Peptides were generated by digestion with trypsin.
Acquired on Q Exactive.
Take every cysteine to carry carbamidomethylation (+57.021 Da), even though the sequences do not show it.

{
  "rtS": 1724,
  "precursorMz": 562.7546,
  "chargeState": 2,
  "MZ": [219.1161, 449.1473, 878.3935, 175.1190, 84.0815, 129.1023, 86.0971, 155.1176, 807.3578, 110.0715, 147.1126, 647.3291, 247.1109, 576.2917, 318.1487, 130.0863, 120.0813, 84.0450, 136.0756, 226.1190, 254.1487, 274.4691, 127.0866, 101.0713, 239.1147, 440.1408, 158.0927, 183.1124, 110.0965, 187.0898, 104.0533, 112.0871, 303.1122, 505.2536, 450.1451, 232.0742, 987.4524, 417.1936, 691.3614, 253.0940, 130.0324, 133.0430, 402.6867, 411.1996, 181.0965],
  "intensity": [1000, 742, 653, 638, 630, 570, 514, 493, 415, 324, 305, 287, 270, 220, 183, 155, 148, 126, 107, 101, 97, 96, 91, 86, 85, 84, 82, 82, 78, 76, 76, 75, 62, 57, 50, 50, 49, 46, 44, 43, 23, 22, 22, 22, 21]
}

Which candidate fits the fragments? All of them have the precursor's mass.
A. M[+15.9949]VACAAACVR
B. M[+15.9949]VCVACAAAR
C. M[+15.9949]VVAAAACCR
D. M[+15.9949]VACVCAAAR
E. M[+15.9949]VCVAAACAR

Candidate A. Matched b and y ions stand at 8 for A, 3 for B, 3 for C, 6 for D and 3 for E.

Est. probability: 0.99
Fragment assignments: imm(M) at 104.05 | imm(R-NH3) at 112.09 | imm(C(cam)) at 133.04 | y1-NH3 at 158.09 | y1 at 175.12 | b2-CH4SO at 183.11 | a2 at 219.12 | internal-AC at 232.07 | b2 at 247.11 | b3-CH4SO at 254.15 | internal-ACA at 303.11 | b3 at 318.15 | y3-NH3 at 417.19 | y4 at 505.25 | y5 at 576.29 | y6 at 647.33 | y7 at 807.36 | y8 at 878.39